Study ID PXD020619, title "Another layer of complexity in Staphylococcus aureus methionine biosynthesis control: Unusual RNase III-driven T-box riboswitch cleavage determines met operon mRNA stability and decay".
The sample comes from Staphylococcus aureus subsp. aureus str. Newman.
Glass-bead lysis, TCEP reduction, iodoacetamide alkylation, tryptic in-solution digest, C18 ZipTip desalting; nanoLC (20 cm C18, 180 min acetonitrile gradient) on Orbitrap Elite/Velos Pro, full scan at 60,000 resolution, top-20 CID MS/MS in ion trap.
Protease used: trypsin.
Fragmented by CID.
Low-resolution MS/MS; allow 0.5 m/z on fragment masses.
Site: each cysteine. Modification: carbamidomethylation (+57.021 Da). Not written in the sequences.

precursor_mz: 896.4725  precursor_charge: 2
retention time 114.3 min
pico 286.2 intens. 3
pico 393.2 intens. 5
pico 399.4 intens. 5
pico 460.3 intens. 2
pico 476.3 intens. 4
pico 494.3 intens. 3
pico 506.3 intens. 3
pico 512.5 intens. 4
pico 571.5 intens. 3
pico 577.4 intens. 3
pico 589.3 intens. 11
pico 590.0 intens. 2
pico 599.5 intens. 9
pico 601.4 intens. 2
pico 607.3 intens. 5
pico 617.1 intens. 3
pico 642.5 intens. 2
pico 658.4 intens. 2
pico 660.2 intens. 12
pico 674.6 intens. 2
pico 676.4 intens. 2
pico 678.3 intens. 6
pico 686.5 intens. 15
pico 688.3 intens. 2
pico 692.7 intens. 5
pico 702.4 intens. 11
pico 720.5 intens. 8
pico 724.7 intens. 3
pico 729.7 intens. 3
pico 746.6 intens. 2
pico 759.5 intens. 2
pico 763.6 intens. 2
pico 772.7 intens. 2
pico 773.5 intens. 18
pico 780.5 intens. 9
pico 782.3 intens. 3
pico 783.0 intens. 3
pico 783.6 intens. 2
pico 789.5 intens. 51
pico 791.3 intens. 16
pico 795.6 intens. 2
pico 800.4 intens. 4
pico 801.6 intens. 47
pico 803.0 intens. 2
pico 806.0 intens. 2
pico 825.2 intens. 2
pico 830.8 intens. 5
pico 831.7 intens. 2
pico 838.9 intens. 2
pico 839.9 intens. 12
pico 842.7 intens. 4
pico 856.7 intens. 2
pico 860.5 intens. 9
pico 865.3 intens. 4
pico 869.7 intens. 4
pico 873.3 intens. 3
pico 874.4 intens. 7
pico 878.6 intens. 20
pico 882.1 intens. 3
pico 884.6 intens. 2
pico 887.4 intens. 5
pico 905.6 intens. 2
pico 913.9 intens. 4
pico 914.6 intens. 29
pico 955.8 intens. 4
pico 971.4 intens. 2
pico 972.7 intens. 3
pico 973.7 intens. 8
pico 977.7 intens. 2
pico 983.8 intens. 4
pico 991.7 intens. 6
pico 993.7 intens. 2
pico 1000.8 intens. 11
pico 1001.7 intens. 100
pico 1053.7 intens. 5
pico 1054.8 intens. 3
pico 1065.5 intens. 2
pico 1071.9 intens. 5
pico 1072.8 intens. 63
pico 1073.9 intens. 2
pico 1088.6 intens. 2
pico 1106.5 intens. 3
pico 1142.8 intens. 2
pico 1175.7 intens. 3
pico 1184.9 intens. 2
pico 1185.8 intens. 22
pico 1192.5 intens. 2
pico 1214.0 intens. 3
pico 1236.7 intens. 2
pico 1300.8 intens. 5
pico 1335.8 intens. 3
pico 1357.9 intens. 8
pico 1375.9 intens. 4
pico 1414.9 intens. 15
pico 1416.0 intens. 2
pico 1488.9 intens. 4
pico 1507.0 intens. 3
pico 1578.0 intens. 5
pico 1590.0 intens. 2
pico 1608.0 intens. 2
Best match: ITYGGDLASIDSSLLTR(+10)
Certainty: 99%
Other candidates: nothing close
Calculated mass: 1790.9290 Da; Precursor error: +0.8 ppm; Explained intensity: 73%; Bonds covered: 16 of 16; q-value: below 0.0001; Protein: D-3-phosphoglycerate dehydrogenase (serA, A0A0H3KDB7); Residues: 355-371; Protein's organism: Staphylococcus aureus
Peak identities:
m/z 286.2: y2
m/z 399.4: y3
m/z 512.5: y4
m/z 599.5: y5
m/z 686.5: y6
m/z 801.6: y7
m/z 914.6: y8
m/z 1001.7: y9
m/z 1072.8: y10
m/z 1185.8: y11
m/z 1300.8: y12
m/z 1357.9: y13
m/z 1414.9: y14
m/z 1578.0: y15
m/z 789.5: y15++
m/z 839.9: y16++
m/z 607.3: b6
m/z 720.5: b7
m/z 791.3: b8
m/z 878.6: b9
m/z 991.7: b10
m/z 1106.5: b11
m/z 1507.0: b15
m/z 1608.0: b16
m/z 783.6: y7-H2O
m/z 780.5: y15-H2O++
m/z 589.3: b6-H2O
m/z 702.4: b7-H2O
m/z 773.5: b8-H2O
m/z 860.5: b9-H2O
m/z 973.7: b10-H2O
m/z 1175.7: b12-H2O
m/z 1375.9: b14-H2O
m/z 1488.9: b15-H2O
m/z 1073.9: y10 M+1
m/z 1416.0: y14 M+1